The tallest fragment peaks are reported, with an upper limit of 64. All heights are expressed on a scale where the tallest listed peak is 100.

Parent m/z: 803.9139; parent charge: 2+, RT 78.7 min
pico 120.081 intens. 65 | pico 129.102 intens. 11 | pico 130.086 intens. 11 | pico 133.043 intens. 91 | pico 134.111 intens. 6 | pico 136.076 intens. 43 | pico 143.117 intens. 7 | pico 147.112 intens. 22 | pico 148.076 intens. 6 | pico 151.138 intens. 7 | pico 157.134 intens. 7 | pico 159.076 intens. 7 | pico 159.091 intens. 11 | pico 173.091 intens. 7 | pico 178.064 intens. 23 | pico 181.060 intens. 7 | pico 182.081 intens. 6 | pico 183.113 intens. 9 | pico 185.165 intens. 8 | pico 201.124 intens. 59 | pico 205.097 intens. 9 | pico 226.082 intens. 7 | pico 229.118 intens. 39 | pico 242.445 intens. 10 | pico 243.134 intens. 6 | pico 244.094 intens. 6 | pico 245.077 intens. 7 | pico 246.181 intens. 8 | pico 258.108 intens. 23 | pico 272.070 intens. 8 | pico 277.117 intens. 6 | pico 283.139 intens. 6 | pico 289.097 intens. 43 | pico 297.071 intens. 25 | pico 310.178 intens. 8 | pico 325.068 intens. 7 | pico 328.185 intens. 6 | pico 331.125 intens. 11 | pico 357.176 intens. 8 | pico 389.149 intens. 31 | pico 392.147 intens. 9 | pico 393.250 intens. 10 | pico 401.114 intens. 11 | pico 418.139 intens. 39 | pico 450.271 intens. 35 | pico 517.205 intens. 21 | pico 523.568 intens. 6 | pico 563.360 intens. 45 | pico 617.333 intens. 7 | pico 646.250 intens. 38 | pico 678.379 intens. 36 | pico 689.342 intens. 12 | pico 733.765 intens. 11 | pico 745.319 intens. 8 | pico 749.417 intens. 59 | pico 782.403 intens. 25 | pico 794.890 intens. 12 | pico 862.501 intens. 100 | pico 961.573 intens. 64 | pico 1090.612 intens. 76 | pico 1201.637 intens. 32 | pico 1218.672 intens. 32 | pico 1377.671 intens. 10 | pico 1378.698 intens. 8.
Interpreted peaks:
120.081 → imm F
129.102 → y1-H2O
130.086 → y1-NH3
133.043 → imm C(cam)
147.112 → y1
201.124 → a2
205.097 → int. GF
229.118 → b2
246.181 → y2
258.108 → int. QE
289.097 → int. C[Carbamidomethyl]Q
357.176 → int. QEV
389.149 → b3
393.250 → y3
418.139 → int. C[Carbamidomethyl]QE
450.271 → y4
517.205 → b4
563.360 → y5
646.250 → b5
678.379 → y6
745.319 → b6
749.417 → y7
862.501 → y8
961.573 → y9
1090.612 → y10
1201.637 → y11-NH3
1218.672 → y11
1378.698 → y12
What it could be:
1) DLC[Carbamidomethyl]QEVLADIGFVK (0.99)
PTMs: carbamidomethylation on C3
Chemical formula: C71H115N17O23S
Calculated monoisotopic mass: 1605.8072 Da
Bond coverage: 12 of 13
Precursor neutral mass: 1605.813 Da
Stretches of unproven order: D1-L2

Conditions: The sample was prepared from Homo sapiens. Conditions of this sample: strain: HCA2-hTert; material: primary fibroblasts; genotype: wild type; treatment: heavy SILAC labeling (13C6 Arg, 13C6 Lys); time: 4 days of labeling; medium: SILAC MEM with 15% dialyzed FBS; setting: confluent quiescent culture; fraction: 4. Fragmentation method: HCD.